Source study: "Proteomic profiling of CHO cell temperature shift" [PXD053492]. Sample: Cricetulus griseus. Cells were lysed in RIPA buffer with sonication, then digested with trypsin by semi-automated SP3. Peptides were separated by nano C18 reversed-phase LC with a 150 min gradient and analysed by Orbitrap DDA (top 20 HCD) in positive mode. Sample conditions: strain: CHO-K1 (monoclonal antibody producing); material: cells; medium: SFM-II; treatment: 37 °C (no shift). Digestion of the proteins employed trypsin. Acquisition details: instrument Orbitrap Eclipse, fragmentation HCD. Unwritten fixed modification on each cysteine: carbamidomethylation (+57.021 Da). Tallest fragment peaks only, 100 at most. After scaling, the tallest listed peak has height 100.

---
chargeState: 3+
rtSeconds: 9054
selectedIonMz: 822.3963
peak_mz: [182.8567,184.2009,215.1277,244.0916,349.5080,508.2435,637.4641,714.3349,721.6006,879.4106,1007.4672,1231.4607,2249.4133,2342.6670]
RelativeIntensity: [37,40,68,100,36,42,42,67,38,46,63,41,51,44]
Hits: {"DAGLLDEVIQEFQQELEETMK": 0.90}
Molecular formula: C106H169N25O40S
Cleavages seen: 5 of 20
Source protein: Glucocorticoid modulatory element-binding protein 2 (Gmeb2, G3HGZ5)
Residues: 242-262
Protein's organism: Cricetulus griseus
Precursor neutral mass: 2464.167 Da
Peak identities:
- 508.24: y4+
- 879.41: y7+
- 1007.47: y8+
- 244.09: b3+
- 714.33: b7+